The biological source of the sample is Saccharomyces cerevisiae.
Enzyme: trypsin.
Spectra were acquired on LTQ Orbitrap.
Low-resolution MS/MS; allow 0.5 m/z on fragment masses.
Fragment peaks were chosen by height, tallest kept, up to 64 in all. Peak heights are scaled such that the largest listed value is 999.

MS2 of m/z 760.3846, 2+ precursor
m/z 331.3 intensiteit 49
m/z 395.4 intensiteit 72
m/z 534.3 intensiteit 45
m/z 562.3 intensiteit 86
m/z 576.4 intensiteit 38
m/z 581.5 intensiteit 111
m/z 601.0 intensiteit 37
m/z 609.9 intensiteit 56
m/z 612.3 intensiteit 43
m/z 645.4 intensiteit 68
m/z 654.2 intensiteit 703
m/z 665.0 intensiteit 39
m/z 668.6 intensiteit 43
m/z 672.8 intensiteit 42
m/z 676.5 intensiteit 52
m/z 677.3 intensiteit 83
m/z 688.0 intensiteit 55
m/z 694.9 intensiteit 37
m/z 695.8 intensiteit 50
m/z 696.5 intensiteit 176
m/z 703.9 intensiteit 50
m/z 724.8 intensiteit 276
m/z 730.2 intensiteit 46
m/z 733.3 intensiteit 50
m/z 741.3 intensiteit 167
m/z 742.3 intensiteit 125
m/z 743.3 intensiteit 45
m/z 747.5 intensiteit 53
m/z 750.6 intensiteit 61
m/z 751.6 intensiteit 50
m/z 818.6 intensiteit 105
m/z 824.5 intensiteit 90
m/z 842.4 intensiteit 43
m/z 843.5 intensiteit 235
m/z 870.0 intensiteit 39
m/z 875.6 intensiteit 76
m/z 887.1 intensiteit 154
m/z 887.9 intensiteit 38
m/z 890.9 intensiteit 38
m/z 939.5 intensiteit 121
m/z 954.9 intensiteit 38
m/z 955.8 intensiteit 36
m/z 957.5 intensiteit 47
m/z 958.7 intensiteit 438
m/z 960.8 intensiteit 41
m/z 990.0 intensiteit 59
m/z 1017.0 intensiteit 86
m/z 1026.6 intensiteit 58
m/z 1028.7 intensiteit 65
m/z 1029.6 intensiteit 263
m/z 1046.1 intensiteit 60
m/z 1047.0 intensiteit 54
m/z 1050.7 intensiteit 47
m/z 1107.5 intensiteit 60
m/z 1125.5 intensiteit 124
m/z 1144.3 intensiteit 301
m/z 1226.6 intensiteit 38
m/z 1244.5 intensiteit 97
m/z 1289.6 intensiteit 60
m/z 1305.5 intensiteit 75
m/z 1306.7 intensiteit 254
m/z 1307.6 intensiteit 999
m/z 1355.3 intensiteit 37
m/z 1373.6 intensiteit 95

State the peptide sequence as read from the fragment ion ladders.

In neutral form, the 2+ precursor at m/z 760.3846 has a mass of 1518.755 Da.

y-ion ladder, read starting at the C-terminus, from H2O plus a proton (19.018):
y? 395.4: +376.4 = a gap that this step does not resolve
y? 581.5: +186.1 = perhaps W, or A + D, or E + G, or S + V (order unknown)
y? 696.5: +115.0 = D
y? 843.5: +147.0 = F
y? 958.7: +115.2 = D
y? 1029.6: +70.9 = A
y? 1144.3: +114.7 = D
y? 1307.6: +163.3 = Y
Spacing between the final y ion and MH+: 212.2 = perhaps D + P, or L/I + V (order unknown)

b ladder as read from the N-terminus, with a proton (1.007) as the base:
b? 562.3: +561.3 = a gap that this step does not resolve
b? 677.3: +115.0 = D
b? 824.5: +147.2 = F
b? 939.5: +115.0 = D
b? 1026.6: +87.1 = S
b? 1125.5: +98.9 = V
Last b ion to whole peptide (MH+, less water): 376.3 = a gap that this step does not resolve

The steps fix [gap 212.2]YDADFDSV[gap 376.4], where a mass stands for residues that they leave open.

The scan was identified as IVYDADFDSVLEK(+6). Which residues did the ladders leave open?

IV weighs 212.152, for the gap of 212.2.
LEK(+6) weighs 376.242, for the gap of 376.4.
The whole peptide comes to 1518.755 Da, against 1518.755 measured.

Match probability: 99%
Fragment matches: y3 (395.4), y5 (581.5), y6 (696.5), y7 (843.5), y8 (958.7), y9 (1029.6), y10 (1144.3), y11 (1307.6), y11^2 (654.2), y12^2 (703.9), b5 (562.3), b6 (677.3), b7 (824.5), b8 (939.5), b9 (1026.6), b10 (1125.5), y11-H2O (1289.6), b10-H2O (1107.5), a5 (534.3)